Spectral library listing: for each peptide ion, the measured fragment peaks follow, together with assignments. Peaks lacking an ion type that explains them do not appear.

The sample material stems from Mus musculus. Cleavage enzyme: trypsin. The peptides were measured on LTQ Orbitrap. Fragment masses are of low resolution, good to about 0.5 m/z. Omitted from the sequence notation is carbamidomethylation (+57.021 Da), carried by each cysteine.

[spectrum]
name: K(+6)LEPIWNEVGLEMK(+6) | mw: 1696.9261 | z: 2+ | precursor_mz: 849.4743
(284.1, 11) [y2]
(359.2, 21) [b3-18]
(395.1, 8) [y3-18]
(406.0, 8) [y7^2+]
(566.2, 7) [y5-17]
(583.3, 33) [y5]
(587.2, 13) [b5]
(661.4, 34) [y11^2+]
(682.4, 40) [y6]
(725.9, 11) [y12^2+]
(925.5, 19) [y8]
(1115.4, 18) [b9]
(1321.5, 100) [y11]
(1322.5, 15) [y11 isotope]
(1414.6, 36) [b12]
(1545.6, 17) [b13]
(1563.5, 9) [y13]
(1564.3, 10) [y13 isotope]
Confidence: very strong

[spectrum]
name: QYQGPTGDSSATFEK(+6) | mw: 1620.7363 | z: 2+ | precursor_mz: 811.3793
(402.2, 3) [b3-18]
(403.2, 8) [b3-17]
(420.2, 3) [b3]
(429.3, 5) [y3]
(460.3, 6) [b4-17]
(530.2, 8) [y4]
(573.3, 4) [y11^2+]
(601.2, 5) [y5]
(601.9, 5) [y12^2+]
(665.8, 12) [y13^2+]
(688.3, 6) [y6]
(775.3, 19) [y7]
(802.2, 100) [parent-18^2+]
(829.3, 10) [b8-18]
(890.3, 8) [y8]
(917.3, 4) [b9-17]
(947.2, 20) [y9]
(1048.5, 3) [y10]
(1145.3, 16) [y11]
(1176.4, 2) [b12-17]
(1202.4, 28) [y12]
(1313.5, 7) [y13-17]
(1330.5, 5) [y13]
Confidence: very strong